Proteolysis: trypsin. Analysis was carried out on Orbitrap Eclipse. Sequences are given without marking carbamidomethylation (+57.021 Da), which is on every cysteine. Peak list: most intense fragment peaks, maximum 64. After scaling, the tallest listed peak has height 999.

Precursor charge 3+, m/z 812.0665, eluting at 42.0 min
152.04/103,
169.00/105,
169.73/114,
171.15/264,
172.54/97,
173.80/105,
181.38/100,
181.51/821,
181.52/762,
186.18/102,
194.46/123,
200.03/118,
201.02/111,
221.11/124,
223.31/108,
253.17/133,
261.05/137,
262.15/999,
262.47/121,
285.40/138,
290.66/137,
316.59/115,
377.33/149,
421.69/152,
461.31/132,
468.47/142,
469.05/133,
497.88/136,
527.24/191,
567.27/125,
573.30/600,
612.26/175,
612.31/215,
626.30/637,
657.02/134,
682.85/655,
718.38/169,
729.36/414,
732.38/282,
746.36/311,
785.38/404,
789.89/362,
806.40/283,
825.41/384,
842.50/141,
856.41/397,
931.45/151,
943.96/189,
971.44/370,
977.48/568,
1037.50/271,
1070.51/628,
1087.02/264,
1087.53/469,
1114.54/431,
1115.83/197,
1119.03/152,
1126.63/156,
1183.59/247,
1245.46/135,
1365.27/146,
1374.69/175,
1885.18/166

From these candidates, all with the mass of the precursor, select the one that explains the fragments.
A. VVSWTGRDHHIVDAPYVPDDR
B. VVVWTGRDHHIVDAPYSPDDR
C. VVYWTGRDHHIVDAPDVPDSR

C fits best.

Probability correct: 0.99
Fragment assignments: 171.15 = a2; 262.15 = y2; 573.30 = y5; 626.30 = b10++; 682.85 = b11++; 729.36 = y13++; 732.38 = b12++; 785.38 = y7; 789.89 = b13++; 825.41 = b14++; 856.41 = y8; 931.45 = b16++; 943.96 = y17++; 971.44 = y9; 977.48 = b8; 1070.51 = y10; 1087.02 = b19++; 1087.53 = b19++ 13C; 1114.54 = b9; 1183.59 = y11